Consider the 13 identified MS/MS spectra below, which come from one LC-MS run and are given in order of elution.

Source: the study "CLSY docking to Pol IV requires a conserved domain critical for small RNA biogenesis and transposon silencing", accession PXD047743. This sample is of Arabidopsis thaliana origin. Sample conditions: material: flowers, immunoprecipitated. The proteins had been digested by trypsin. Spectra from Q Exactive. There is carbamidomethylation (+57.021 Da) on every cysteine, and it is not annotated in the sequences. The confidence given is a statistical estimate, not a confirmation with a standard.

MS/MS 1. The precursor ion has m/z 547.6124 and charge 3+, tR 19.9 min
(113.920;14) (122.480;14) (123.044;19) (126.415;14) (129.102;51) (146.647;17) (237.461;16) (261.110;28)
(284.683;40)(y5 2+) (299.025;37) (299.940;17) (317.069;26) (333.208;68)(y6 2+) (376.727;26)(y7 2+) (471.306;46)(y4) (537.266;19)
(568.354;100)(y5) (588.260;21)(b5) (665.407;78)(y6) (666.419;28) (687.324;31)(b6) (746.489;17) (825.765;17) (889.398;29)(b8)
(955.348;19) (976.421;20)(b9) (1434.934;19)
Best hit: KQEDSVSDSPPPKAR
Conf.: 0.90

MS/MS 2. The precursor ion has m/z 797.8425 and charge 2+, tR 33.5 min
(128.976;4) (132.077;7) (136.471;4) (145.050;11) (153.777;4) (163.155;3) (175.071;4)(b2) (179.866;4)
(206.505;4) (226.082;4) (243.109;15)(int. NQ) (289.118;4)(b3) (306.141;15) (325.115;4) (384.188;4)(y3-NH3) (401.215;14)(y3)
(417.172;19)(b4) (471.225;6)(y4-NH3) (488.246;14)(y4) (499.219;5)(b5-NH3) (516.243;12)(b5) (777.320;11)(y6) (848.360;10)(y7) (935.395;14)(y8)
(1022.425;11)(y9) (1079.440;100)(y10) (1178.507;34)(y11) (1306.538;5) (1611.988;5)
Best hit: SSNQVGSSACESPER
Conf.: 0.99

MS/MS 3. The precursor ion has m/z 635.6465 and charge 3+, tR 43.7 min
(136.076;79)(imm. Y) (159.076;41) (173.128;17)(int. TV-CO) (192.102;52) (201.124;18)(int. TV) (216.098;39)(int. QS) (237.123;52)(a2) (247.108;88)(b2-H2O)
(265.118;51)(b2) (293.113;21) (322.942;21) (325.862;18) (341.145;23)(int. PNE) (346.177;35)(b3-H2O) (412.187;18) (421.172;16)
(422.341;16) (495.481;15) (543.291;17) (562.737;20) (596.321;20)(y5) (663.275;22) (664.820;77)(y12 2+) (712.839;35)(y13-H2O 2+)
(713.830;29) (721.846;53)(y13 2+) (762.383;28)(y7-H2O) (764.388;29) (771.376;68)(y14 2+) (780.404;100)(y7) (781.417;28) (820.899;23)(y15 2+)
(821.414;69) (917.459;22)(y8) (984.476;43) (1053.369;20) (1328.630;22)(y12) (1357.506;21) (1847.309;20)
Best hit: YTVVNPNEAHPSPQSHK
Conf.: 0.90

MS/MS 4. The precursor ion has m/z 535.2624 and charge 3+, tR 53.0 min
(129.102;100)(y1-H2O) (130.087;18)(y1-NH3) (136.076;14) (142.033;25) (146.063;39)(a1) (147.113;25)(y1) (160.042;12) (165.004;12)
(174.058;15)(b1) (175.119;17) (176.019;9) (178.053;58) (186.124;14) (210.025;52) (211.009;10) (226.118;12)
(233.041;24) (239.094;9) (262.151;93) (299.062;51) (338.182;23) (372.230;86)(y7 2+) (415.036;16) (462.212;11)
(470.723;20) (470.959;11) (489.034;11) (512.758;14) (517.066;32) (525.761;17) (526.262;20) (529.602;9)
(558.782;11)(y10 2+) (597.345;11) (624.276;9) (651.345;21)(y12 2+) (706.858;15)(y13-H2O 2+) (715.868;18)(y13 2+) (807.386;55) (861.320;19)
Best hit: [Acetyl]-MEGKEEDVRVGANK
Conf.: 0.90

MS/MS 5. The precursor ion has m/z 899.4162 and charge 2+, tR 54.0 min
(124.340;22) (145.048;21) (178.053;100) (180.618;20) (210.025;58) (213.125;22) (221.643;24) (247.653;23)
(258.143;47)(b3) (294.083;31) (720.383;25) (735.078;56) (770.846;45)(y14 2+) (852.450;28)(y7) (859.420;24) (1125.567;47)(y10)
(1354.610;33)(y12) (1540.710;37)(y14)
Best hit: SAVADNDSGESKFSEVR
Conf.: 0.90

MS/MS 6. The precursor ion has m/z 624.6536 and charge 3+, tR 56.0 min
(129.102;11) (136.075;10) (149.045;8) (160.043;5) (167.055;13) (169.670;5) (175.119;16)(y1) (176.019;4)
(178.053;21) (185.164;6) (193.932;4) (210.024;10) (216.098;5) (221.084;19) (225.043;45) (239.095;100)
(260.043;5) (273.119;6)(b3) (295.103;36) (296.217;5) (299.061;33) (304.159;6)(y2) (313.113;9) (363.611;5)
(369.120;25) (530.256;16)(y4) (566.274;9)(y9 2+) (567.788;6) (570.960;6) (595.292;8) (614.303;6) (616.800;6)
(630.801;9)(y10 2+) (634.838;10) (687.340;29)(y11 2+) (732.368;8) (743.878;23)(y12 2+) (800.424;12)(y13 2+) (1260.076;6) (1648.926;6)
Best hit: GSQLLLEDSKRDPEER
Conf.: 0.99

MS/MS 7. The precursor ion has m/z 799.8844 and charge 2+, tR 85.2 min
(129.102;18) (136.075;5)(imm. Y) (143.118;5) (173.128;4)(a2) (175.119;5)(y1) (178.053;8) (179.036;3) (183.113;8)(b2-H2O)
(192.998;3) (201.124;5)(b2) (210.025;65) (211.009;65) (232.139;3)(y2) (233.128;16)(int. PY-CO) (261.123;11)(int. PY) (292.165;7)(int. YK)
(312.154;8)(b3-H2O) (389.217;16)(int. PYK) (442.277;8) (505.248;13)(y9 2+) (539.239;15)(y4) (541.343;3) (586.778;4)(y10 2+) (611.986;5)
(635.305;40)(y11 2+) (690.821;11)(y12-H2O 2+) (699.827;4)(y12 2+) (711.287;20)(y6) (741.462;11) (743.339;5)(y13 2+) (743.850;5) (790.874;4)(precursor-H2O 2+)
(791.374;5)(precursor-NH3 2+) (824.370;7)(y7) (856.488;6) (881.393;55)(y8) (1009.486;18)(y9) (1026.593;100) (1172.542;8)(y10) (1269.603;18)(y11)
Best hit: LSEPYKGIGDCFGR
Conf.: 0.99

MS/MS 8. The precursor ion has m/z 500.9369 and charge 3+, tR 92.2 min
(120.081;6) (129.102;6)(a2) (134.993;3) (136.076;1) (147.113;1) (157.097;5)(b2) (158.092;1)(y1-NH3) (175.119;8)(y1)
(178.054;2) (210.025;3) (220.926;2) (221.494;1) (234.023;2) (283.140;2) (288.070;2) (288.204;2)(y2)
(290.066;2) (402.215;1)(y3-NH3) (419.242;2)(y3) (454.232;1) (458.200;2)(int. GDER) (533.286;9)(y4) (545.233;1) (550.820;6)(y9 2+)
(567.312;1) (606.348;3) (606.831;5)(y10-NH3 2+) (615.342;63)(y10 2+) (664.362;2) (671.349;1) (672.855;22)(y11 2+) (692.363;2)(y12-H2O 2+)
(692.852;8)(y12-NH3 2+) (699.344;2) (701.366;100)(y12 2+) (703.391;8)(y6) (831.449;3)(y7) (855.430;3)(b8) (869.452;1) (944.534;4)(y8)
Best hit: VGDERLQGLNMLR
Conf.: 0.99

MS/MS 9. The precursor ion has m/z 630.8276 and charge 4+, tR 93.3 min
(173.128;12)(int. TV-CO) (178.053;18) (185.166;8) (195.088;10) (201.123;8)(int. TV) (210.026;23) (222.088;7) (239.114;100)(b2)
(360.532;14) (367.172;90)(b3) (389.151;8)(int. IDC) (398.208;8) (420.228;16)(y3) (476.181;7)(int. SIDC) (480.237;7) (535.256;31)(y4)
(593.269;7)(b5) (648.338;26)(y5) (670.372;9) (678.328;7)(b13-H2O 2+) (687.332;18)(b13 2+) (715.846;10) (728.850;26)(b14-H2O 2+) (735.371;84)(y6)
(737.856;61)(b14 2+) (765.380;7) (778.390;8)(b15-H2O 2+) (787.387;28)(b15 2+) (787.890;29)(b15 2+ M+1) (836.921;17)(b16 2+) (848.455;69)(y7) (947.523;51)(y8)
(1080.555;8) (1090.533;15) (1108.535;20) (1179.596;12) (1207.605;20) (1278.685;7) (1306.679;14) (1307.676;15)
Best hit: THQPESPTARPGNTVVLSIDCLK
Conf.: 0.99

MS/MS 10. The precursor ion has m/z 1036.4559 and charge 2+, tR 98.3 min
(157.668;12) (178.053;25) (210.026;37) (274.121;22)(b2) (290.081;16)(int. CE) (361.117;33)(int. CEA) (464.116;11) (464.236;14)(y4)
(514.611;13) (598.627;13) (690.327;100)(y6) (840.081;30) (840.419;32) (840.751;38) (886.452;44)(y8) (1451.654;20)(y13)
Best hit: ICEAFGANCYPVPEDTTK
Conf.: 0.90

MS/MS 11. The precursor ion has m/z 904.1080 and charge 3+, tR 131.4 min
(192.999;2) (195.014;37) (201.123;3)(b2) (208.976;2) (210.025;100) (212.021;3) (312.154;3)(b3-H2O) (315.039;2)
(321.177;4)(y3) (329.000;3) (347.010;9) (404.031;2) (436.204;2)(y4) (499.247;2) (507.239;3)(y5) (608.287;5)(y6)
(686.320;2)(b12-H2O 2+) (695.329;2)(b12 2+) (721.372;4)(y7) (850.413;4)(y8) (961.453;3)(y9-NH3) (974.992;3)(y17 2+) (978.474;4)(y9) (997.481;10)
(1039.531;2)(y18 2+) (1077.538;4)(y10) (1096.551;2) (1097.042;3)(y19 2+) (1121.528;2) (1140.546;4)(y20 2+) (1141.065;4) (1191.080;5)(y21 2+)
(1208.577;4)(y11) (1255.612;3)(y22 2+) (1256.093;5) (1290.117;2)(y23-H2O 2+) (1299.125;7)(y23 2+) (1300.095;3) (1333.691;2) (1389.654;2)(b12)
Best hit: ISETSDELERTQIMVQELTADSSK
Conf.: 0.99

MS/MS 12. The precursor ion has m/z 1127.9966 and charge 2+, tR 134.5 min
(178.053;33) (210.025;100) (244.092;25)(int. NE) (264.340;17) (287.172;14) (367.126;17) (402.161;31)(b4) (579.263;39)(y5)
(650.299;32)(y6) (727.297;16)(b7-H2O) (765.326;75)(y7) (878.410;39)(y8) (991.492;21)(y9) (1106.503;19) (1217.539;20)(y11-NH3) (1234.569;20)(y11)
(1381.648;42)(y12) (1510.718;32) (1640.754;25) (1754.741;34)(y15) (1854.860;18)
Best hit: GTNEVDEEFQDLIDASEESK
Conf.: 0.99

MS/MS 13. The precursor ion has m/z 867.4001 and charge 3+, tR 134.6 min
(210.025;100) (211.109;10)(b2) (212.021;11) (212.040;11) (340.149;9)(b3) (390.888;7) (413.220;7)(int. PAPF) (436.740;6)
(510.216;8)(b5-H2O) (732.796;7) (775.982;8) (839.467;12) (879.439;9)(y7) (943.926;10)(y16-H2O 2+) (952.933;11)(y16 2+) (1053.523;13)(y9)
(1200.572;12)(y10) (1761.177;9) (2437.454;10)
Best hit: [Gln->pyro-Glu]-QVESTPAPFTQACFSSPSQCFLK
Conf.: 0.90